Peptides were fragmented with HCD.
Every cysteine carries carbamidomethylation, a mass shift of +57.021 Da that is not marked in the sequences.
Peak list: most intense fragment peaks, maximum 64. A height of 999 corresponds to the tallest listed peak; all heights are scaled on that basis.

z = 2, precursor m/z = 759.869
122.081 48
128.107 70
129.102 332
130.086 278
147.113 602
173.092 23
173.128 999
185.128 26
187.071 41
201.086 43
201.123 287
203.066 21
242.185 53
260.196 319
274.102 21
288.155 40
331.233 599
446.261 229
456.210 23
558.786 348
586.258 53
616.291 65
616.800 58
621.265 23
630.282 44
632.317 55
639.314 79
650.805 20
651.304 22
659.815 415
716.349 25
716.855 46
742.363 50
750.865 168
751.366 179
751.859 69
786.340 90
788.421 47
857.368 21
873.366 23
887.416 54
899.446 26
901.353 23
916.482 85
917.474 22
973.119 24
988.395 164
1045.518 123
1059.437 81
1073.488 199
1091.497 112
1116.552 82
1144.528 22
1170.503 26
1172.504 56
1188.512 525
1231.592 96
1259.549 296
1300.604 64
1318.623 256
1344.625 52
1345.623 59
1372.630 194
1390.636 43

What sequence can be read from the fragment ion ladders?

The precursor m/z of 759.869 at charge 2+ translates to a neutral mass of 1517.723 Da.

y ladder, read from the C-terminal end, beginning with water plus a proton (19.018):
y1 147.113: +128.095 = K
y2 260.196: +113.083 = L/I
y3 331.233: +71.037 = A
y4 446.261: +115.028 = tentatively D
y6 632.317: +186.056 = possibly A + D, or E + G (order not shown)
y7 788.421: +156.104 = R
y8 916.482: +128.061 = Q
y9 1045.518: +129.036 = E
y10 1116.552: +71.034 = A
y11 1231.592: +115.040 = D
y12 1318.623: +87.031 = S
Subtract the last y ion from the whole peptide (MH+): 200.11 = possibly L/I + S, or T + V (order not shown)

b ladder, read from the N-terminal end, beginning with a proton (1.007):
b2 201.123: +200.116 = possibly L/I + S, or T + V (order not shown)
b3 288.155: +87.032 = S
b ion 887.416: +599.261 = residues left unassigned
b ion 1073.488: +186.072 = possibly W, or A + D, or E + G (order not shown)
b ion 1188.512: +115.024 = tentatively D
b ion 1259.549: +71.037 = A
b ion 1372.630: +113.081 = L/I
How far from the last b ion to MH+ minus water? 128.09 = K

These singly charged ions give only part of the sequence: <200.116>SDAEQR<186.072><115.024>ALK. Read L as L or I.

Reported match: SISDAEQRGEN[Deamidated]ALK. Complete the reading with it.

The gap of 200.116 is SI, calculated 200.116.
The gap of 186.072 is GE, calculated 186.064.
The gap of 115.024 is N[Deamidated], calculated 115.027.
Total: 1517.732 Da calculated, 1517.723 Da from the precursor.

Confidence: strong, 90%
Peak annotations:
ion	m/z
y1+	147.113
y2+	260.196
y3+	331.233
y4+	446.261
y6+	632.317
y7+	788.421
y8+	916.482
y9+	1045.518
y10+	1116.552
y10++	558.786
y11+	1231.592
y11++	616.291
y12+	1318.623
y12++	659.815
y13++	716.349
b2+	201.123
b3+	288.155
b8+	887.416
b10+	1073.488
b11+	1188.512
b12+	1259.549
b12++	630.282
b13+	1372.630
y1-H2O+	129.102
y1-NH3+	130.086
y2-H2O+	242.185
y12-H2O+	1300.604
y12-H2O++	650.805
y12-NH3++	651.304
b5-H2O+	456.210
b11-H2O+	1170.503
b12-H2O++	621.265
a2+	173.128
prec-H2O++	750.865
prec-NH3++	751.366
int. AE-CO	173.092
int. AL	185.128
int. DA	187.071
int. AE	201.086
int. SD	203.066
int. SDA	274.102